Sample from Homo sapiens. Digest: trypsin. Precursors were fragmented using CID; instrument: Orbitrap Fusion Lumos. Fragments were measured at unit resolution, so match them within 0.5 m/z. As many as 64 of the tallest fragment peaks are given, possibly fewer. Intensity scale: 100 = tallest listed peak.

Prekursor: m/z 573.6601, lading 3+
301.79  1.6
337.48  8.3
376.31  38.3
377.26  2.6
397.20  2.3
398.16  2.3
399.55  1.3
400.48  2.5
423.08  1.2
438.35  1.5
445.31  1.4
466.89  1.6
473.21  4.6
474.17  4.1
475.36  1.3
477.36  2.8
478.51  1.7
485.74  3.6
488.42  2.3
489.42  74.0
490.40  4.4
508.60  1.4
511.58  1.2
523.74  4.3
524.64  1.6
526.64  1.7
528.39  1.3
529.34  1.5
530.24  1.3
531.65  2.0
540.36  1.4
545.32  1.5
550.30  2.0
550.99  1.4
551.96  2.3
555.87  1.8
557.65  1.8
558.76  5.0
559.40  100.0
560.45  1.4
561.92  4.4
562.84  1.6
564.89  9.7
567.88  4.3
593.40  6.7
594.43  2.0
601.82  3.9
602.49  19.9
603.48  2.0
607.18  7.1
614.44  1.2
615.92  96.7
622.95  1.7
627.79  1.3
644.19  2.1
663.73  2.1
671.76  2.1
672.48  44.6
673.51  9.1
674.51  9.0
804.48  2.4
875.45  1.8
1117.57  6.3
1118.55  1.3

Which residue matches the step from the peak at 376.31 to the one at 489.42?
With a residue mass of 113.08, leucine or isoleucine (L/I) matches the gap of 113.11.

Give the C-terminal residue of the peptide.
Lysine, written K.

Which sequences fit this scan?
[TMT6plex]-WDIC[Carbamidomethyl]AGNAILK[TMT6plex] [99%]

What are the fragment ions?
376.31 -> y1 | 489.42 -> y2 | 602.49 -> y3 | 673.51 -> y4 | 337.48 -> y4++ | 804.48 -> b4 | 523.74 -> b7++ | 1117.57 -> b8 | 559.40 -> b8++ | 615.92 -> b9++ | 672.48 -> b10++ | 377.26 -> y1 isotope | 490.40 -> y2 isotope | 603.48 -> y3 isotope | 1118.55 -> b8 isotope

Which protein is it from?
Golgi-resident adenosine 3',5'-bisphosphate 3'-phosphatase (BPNT2, Q9NX62), residues 299 to 309.

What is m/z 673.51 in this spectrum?
Assignment for m/z 673.51: y4, i.e. the last 4 residues (AILK), charge 1+.

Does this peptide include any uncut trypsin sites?
Missed sites: 0.